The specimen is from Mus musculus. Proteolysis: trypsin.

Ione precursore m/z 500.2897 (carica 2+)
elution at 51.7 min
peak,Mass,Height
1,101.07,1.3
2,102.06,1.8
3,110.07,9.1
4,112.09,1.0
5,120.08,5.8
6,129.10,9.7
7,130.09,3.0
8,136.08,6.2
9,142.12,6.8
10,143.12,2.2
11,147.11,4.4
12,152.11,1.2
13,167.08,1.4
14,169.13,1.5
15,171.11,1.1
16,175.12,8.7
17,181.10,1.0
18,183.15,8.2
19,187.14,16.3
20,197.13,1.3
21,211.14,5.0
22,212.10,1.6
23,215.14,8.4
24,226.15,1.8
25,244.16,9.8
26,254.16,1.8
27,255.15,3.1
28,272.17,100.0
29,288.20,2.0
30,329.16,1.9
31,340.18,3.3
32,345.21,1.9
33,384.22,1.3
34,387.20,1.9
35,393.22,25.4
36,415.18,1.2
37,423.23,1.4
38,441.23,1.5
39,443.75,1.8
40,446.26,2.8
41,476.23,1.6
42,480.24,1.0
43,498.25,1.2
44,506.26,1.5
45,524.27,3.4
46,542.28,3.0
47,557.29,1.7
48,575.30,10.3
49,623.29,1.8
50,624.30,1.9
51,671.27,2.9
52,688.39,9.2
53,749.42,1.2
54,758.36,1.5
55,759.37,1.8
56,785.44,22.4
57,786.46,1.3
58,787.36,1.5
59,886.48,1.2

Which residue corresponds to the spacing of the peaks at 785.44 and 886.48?
Observed 101.04, residue mass 101.05, matched to threonine (T).

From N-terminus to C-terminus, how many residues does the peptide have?
Its length is 9 residues.

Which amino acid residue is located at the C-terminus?
Lysine, written K.

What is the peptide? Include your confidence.
ITPLETTPK (99%)

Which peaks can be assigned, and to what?
393.22 -> y7 2+, 785.44 -> y7, 187.14 -> a2, 575.30 -> y5, 244.16 -> y2, 129.10 -> y1-H2O, 688.39 -> y6, 215.14 -> b2, 147.11 -> y1, 340.18 -> internal PLE, 130.09 -> y1-NH3, 542.28 -> internal PLETT, 446.26 -> y4, 345.21 -> y3, 226.15 -> y2-H2O, 102.06 -> imm E, 443.75 -> y8 2+, 557.29 -> y5-H2O, 441.23 -> internal TPLE, 384.22 -> y7-H2O 2+, 197.13 -> b2-H2O, 886.48 -> y8

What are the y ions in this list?
y1, y2, y3, y4, y5, y6, y7 and y8.

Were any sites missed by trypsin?
Zero.

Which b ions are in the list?
b2.